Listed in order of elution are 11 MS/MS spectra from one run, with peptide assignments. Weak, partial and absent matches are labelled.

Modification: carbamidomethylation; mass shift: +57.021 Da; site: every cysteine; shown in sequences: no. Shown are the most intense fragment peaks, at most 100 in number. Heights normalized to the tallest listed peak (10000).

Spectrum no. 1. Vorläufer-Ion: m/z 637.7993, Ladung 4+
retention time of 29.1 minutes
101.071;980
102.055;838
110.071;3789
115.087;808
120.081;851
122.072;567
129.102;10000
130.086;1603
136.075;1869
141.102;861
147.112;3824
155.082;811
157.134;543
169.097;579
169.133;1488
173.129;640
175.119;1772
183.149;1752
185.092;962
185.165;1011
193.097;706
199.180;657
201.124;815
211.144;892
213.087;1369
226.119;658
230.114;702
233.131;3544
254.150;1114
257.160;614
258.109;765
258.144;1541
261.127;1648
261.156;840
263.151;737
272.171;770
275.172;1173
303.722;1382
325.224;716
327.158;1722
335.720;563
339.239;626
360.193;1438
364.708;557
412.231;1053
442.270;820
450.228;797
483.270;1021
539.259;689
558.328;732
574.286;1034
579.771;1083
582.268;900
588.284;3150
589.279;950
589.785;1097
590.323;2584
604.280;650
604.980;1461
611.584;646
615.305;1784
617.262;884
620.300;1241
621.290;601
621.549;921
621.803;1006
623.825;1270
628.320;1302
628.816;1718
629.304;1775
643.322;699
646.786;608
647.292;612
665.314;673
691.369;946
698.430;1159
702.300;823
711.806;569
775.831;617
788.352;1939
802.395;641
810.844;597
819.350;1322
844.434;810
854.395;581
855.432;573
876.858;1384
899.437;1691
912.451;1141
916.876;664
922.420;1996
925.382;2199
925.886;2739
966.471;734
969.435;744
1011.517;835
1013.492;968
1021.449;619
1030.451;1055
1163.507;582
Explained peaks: y1 147.11 | y2 275.17 | y3 412.23 | y4 483.27 | y7 854.40 | y8 969.44 | y10 1163.51 | y10++ 582.27 | y11++ 646.79 | y13++ 775.83 | y14++ 819.35 | y15++ 876.86 | y16++ 925.38 | y16+++ 617.26 | y18++ 1030.45 | b2 261.13 | b3 360.19 | b6 698.43 | b11++ 628.32 | y1-H2O 129.10 | y1-NH3 130.09 | y2-H2O 257.16 | y2-NH3 258.14 | y12-H2O++ 702.30 | y14-NH3++ 810.84 | y16-NH3++ 916.88 | y18-H2O++ 1021.45 | a2 233.13 | prec-CH4SO++++ 621.55 | VKP internal 325.22 | KPL internal 339.24 | imm. Q 101.07 | imm. E 102.06 | imm. H 110.07 | prec-CH4SO++++ 13C 621.80 | y11++ 13C 647.29 | y16++ 13C 925.89
Call: M[Oxidation]LVKPLPDSEEEGHDNQEAHQK isolated at M+1 - 0.99

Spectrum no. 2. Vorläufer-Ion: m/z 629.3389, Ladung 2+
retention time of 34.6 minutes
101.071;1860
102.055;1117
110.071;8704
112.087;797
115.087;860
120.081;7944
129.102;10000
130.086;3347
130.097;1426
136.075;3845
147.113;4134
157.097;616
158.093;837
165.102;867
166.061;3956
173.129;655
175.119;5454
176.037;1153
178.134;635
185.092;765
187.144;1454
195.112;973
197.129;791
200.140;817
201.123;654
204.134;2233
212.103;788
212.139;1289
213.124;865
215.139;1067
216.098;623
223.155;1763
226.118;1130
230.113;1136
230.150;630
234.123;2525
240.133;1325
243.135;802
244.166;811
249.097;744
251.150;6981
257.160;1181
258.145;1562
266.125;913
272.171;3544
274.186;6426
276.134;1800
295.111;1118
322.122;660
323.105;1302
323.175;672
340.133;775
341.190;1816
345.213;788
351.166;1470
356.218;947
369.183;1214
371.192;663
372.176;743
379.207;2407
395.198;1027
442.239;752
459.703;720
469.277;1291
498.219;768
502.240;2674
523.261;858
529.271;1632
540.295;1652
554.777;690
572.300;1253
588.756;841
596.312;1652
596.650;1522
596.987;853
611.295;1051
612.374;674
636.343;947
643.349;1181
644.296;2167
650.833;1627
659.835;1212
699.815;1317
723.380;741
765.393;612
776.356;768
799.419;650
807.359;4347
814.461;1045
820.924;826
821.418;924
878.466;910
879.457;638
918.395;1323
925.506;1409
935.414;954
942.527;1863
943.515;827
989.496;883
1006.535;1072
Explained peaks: y1 147.11 | y3 395.20 | y4 523.26 | y5 636.34 | y6 765.39 | y7 878.47 | y8 1006.54 | y9++ 572.30 | b2 251.15 | b3 379.21 | y1-H2O 129.10 | y1-NH3 130.09 | y2-CH4SO 230.15 | y8-CH4SO 942.53 | y8-NH3 989.50 | y9-CH4SO++ 540.30 | a2 223.16 | LEL internal 356.22 | QLE internal 371.19 | imm. Q 101.07 | imm. E 102.06 | imm. H 110.07
Call: IHQLELQTM[Oxidation]K isolated at M+1 - 0.99

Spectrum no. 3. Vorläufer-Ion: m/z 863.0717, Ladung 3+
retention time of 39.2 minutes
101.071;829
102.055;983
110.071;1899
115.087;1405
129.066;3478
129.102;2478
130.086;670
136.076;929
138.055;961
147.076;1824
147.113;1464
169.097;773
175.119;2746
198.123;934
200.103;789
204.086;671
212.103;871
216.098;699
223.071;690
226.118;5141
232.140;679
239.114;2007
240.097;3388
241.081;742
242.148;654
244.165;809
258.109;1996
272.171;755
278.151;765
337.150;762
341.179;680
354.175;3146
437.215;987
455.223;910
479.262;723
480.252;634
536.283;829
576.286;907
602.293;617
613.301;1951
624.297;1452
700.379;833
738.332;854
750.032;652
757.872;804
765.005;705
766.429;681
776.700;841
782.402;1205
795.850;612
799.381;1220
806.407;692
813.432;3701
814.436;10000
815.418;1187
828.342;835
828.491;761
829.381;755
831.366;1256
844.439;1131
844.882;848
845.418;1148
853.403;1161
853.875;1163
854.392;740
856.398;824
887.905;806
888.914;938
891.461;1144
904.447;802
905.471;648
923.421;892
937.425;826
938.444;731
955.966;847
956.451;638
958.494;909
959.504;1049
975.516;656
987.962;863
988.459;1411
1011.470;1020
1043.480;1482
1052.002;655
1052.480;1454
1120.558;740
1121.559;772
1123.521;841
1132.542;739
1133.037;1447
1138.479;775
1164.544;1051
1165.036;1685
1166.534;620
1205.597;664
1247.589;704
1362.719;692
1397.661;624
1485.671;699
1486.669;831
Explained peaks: y1 147.11 | y2 278.15 | y4 480.25 | y10 1138.48 | y13++ 738.33 | y14++ 795.85 | y15++ 831.37 | y16++ 887.91 | y17++ 937.43 | y18++ 987.96 | y19++ 1052.00 | y21++ 1164.54 | y21+++ 776.70 | b2 258.11 | b11 1247.59 | b11++ 624.30 | y1-H2O 129.10 | y1-NH3 130.09 | y7-CH4SO 829.38 | y18-CH4SO++ 955.97 | y19-NH3++ 1043.48 | y21-CH4SO++ 1132.54 | b2-H2O 240.10 | b2-NH3 241.08 | b3-H2O 337.15 | a1 102.06 | prec-H2O+++ 856.40 | QPQ internal 354.18 | IADH internal 437.22 | PQQT internal 455.22 | imm. Q 101.07 | imm. H 110.07 | y18++ 13C 988.46 | y21-CH4SO++ 13C 1133.04 | y21++ 13C 1165.04
Call: EQPQQTVIADHSLSASHM[Oxidation]ETTMK isolated at M+2 - 0.90

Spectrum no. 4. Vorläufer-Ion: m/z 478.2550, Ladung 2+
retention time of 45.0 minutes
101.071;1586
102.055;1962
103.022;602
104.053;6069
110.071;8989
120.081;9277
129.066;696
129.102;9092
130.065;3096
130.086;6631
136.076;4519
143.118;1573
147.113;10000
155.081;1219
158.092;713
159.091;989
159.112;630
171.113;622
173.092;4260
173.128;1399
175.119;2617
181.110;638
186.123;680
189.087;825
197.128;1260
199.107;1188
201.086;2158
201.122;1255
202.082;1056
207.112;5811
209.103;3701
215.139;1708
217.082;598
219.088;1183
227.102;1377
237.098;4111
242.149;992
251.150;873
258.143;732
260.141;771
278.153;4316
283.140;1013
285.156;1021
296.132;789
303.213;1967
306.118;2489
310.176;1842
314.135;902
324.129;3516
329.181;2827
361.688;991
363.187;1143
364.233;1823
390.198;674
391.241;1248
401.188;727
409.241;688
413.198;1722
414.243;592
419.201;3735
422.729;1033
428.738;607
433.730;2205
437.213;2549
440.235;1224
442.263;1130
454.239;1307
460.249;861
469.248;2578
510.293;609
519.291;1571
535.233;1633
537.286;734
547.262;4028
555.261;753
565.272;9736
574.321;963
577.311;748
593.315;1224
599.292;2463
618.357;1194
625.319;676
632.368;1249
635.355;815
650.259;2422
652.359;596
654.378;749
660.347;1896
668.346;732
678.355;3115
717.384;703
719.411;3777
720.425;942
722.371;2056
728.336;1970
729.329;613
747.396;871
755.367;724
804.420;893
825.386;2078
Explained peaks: y1 147.11 | y2 278.15 | y3 391.24 | y4 519.29 | y6 719.41 | y7++ 428.74 | b2 237.10 | b3 324.13 | b4 437.21 | b5 565.27 | b5++ 283.14 | b6 678.36 | y1-H2O 129.10 | y1-NH3 130.09 | y2-H2O 260.14 | b2-H2O 219.09 | b3-H2O 306.12 | b4-H2O 419.20 | b5-H2O 547.26 | b6-H2O 660.35 | a2 209.10 | a3 296.13 | prec-H2O++ 469.25 | SI-CO internal 173.13 | SI internal 201.12 | IQ internal 242.15 | SIQ internal 329.18 | SIQI internal 442.26 | imm. Q 101.07 | imm. M 104.05 | imm. H 110.07
Call: [Formyl]-AHSIQIMK - 0.90

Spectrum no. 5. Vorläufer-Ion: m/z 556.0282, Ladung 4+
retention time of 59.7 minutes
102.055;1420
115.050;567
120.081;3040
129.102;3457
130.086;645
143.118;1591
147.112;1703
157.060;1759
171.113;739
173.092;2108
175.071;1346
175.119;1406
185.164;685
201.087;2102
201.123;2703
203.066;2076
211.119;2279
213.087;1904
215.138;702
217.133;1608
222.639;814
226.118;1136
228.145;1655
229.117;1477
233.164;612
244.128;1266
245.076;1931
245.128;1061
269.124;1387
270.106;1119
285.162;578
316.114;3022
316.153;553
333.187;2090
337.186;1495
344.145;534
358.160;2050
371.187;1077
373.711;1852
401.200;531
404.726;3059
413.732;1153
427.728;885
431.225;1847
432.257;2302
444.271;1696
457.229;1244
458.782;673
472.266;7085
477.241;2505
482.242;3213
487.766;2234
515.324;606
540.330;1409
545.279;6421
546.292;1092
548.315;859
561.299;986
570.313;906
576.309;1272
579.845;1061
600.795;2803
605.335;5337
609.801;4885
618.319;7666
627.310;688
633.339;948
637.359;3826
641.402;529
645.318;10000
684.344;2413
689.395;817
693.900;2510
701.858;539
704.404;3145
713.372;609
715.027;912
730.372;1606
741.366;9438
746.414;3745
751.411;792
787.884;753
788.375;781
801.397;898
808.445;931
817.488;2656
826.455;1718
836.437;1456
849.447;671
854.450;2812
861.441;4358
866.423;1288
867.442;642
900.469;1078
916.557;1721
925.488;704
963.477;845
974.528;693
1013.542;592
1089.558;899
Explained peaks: none made
Call: none found

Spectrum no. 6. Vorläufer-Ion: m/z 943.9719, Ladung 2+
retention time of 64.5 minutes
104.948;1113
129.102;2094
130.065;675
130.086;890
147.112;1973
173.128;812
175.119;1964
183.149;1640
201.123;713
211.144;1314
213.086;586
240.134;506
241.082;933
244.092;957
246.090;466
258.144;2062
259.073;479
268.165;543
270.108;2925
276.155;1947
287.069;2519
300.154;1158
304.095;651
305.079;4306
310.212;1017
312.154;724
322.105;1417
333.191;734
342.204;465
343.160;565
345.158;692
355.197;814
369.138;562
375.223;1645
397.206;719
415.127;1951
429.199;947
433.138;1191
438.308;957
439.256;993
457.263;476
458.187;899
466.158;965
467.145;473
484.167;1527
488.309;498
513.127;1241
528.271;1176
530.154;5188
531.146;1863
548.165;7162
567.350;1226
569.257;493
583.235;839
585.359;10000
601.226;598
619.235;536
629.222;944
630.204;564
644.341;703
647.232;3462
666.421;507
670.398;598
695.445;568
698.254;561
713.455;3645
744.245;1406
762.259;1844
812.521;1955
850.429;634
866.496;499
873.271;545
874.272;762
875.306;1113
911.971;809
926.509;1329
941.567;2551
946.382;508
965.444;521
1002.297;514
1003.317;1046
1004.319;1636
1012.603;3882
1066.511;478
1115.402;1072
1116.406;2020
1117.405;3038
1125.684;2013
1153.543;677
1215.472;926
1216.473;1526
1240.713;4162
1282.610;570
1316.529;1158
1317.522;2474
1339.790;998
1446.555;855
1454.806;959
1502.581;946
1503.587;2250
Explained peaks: y1 147.11 | y2 276.16 | y3 375.22 | y4 488.31 | y5 585.36 | y6 713.46 | y7 812.52 | y8 941.57 | y9 1012.60 | y10 1125.68 | y11 1240.71 | y12 1339.79 | y12++ 670.40 | y13 1454.81 | b2 305.08 | b3 433.14 | b4 548.17 | b5 647.23 | b6 762.26 | b8 946.38 | y1-H2O 129.10 | y1-NH3 130.09 | y2-H2O 258.14 | y5-H2O 567.35 | y6-H2O 695.45 | b2-CH4SO 241.08 | b2-H2O 287.07 | b3-CH4SO 369.14 | b3-H2O 415.13 | b4-CH4SO 484.17 | b4-H2O 530.15 | b5-CH4SO 583.24 | b5-H2O 629.22 | b5-NH3 630.20 | b6-H2O 744.25 | a5 619.24 | prec-CH4SO++ 911.97 | PL-CO internal 183.15 | PL internal 211.14 | QD internal 244.09 | DLA internal 300.15 | PLV internal 310.21 | LVE internal 342.20 | QDV internal 343.16 | DLAE internal 429.20 | VKPL internal 438.31 | PLVE internal 439.26 | QDVD internal 458.19
Call: [Formyl]-EM[Oxidation]QDVDLAEVKPLVEK - 0.85; alternatively another sequence or form - 0.15

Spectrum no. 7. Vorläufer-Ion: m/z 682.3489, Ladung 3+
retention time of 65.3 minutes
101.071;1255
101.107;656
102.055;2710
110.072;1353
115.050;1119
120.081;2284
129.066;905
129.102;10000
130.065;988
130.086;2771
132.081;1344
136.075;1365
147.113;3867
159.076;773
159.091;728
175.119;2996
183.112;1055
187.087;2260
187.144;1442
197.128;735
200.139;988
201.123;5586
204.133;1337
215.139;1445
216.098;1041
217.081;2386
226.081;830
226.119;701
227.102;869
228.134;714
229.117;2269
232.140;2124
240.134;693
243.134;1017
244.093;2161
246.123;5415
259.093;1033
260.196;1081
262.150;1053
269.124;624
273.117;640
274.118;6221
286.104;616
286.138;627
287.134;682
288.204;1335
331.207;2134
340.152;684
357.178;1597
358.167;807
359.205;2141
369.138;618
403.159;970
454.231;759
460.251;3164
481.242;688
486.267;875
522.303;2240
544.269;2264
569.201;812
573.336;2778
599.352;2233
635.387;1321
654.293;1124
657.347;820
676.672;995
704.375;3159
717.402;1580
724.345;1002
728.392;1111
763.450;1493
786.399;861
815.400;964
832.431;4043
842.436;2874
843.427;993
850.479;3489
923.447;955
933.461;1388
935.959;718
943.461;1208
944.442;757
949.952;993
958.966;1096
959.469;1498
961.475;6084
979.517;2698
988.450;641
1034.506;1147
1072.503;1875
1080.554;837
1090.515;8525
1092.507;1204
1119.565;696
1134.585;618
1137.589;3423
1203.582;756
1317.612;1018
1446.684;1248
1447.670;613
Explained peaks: y1 147.11 | y2 260.20 | y6 717.40 | y6++ 359.21 | y7 832.43 | y8 961.48 | y8++ 481.24 | y9 1090.52 | y12 1446.68 | y16++ 923.45 | y17++ 958.97 | b2 200.14 | b5 486.27 | b6 599.35 | b7 728.39 | b8 842.44 | y1-H2O 129.10 | y1-NH3 130.09 | y7-NH3 815.40 | y8-H2O 943.46 | y8-NH3 944.44 | y9-H2O 1072.50 | b2-NH3 183.11 | b3-NH3 240.13 | b3-H2O++ 120.08 | a1 101.11 | prec-NH3+++ 676.67 | GTQ-H2O internal 269.12 | GTQ internal 287.13 | IEN internal 357.18 | imm. Q 101.07 | imm. E 102.06 | y17++ 13C 959.47
Call: KAGTQIENIEEDFRD[Dehydrated]GLK - 0.85; alternatively another sequence or form - 0.15

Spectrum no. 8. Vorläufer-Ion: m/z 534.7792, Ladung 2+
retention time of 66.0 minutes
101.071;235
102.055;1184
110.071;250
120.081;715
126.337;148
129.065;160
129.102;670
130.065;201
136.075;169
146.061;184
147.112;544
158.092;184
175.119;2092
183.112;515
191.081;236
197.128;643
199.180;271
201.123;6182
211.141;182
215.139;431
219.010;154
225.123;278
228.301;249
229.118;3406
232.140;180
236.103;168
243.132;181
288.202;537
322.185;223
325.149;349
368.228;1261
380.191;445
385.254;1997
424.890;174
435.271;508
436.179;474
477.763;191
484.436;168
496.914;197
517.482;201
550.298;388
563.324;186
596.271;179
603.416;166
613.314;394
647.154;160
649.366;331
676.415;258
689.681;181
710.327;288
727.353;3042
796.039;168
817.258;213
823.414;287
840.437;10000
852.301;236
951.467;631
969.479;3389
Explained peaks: y1 175.12 | y2 288.20 | y3 385.25 | y6 727.35 | y7 840.44 | y8 969.48 | b2 229.12 | y1-NH3 158.09 | y3-NH3 368.23 | y5-NH3 613.31 | y6-NH3 710.33 | y7-NH3 823.41 | y8-H2O 951.47 | a2 201.12 | EL-CO internal 215.14 | EL-H2O internal 225.12 | EL internal 243.13 | LD[Dehydrated]N internal 325.15 | imm. E 102.06
Call: VELD[Dehydrated]NMPLR - 0.90

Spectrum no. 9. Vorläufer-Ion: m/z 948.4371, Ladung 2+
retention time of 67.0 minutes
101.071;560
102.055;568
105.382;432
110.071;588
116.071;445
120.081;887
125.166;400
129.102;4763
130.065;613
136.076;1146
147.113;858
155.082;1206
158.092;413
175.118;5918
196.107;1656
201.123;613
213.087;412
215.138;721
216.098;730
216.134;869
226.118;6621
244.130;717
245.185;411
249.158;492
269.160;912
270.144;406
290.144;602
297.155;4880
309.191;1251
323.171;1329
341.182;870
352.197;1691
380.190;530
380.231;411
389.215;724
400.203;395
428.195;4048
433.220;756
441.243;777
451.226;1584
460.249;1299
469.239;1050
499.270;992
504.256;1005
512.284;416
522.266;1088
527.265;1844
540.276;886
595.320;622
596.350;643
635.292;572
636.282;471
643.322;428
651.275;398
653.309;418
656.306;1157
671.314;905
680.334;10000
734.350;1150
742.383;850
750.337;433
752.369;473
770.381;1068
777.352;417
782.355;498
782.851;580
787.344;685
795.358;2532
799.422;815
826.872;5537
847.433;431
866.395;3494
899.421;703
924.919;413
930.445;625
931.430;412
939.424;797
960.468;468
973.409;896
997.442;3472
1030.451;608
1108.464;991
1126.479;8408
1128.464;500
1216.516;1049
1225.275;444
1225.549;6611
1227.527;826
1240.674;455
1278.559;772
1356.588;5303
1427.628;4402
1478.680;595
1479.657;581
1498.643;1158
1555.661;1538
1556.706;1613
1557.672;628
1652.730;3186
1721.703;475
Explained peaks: y1 175.12 | y2 290.14 | y3 389.22 | y4 460.25 | y6 680.33 | y7 795.36 | y8 866.40 | y9 997.44 | y10 1126.48 | y11 1225.55 | y12 1356.59 | y13 1427.63 | y14 1498.64 | y15 1555.66 | y16 1652.73 | y16++ 826.87 | b2 244.13 | b3 341.18 | b5 469.24 | b6 540.28 | b7 671.31 | b8 770.38 | b9 899.42 | b10 1030.45 | b12 1216.52 | y1-NH3 158.09 | y7-H2O 777.35 | y10-H2O 1108.46 | b2-H2O 226.12 | b3-H2O 323.17 | b4-H2O 380.19 | b5-H2O 451.23 | b6-H2O 522.27 | b7-H2O 653.31 | b8-H2O 752.37 | a2 216.13 | a5 441.24 | a6 512.28 | a7 643.32 | a8 742.38 | prec-H2O++ 939.42 | PG internal 155.08 | PGAA internal 297.16 | PGAAM internal 428.20 | PGAAMV internal 527.27 | imm. E 102.06 | imm. Y 136.08
Call: [Formyl]-SKPGAAMVEMADGYAVDR - 0.75; alternatively SK[Formyl]PGAAMVEMADGYAVDR - 0.10
The peaks do not settle the modification site.

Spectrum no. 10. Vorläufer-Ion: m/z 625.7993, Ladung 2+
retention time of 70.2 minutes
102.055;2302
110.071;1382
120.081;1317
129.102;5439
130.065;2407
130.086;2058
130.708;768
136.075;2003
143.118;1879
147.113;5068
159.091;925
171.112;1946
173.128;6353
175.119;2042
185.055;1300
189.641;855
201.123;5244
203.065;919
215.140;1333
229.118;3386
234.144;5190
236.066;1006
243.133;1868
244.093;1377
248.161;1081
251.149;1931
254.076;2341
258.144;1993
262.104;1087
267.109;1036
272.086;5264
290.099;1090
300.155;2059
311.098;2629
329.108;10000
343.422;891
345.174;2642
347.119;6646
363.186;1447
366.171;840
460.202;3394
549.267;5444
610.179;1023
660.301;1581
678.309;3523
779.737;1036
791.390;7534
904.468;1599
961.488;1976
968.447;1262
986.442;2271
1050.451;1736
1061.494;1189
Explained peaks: y1 147.11 | y2 234.14 | y3 363.19 | y4 549.27 | y5 678.31 | y6 791.39 | y7 904.47 | y8 961.49 | b2 203.07 | b3 290.10 | b4 347.12 | b5 460.20 | y1-H2O 129.10 | y1-NH3 130.09 | y3-H2O 345.17 | y5-H2O 660.30 | b2-H2O 185.06 | b3-H2O 272.09 | b4-H2O 329.11 | a3 262.10 | GL-CO internal 143.12 | GL internal 171.11 | LE-CO internal 215.14 | LE internal 243.13 | SGL internal 258.14 | imm. E 102.06 | imm. W 159.09
Call: [Formyl]-SSSGLLEWESK - 0.90

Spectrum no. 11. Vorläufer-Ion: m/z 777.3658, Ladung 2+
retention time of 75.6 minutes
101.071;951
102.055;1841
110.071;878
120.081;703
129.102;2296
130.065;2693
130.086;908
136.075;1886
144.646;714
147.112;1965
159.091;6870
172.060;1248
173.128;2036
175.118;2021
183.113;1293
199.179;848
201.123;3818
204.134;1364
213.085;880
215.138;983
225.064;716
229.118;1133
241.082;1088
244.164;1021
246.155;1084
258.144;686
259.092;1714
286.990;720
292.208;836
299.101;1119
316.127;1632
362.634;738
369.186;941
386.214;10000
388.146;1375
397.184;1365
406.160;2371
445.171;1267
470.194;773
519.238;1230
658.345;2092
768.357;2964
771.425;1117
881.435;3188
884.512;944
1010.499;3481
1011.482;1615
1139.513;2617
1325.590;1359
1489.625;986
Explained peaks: y1 175.12 | y3 386.21 | y7 768.36 | y8 881.44 | y9 1010.50 | y10 1139.51 | y11 1325.59 | b2 229.12 | y3-NH3 369.19 | b3-H2O 397.18 | a1 102.06 | a2 201.12 | DP internal 213.09 | EE-H2O internal 241.08 | EE internal 259.09 | WE internal 316.13 | WEE internal 445.17 | imm. W 159.09
Call: EVWEELD[Dehydrated]GLDPNR - 0.45; alternatively EVWEELDGLD[Dehydrated]PNR - 0.45
The peaks do not settle the modification site.

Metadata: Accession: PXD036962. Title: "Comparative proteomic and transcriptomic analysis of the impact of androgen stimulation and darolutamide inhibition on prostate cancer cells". The sample was obtained from Homo sapiens. Conditions of this sample: strain: VCaP; material: prostate cancer cell line. Cleaved with trypsin. Instrument and fragmentation method: Q Exactive Plus, HCD.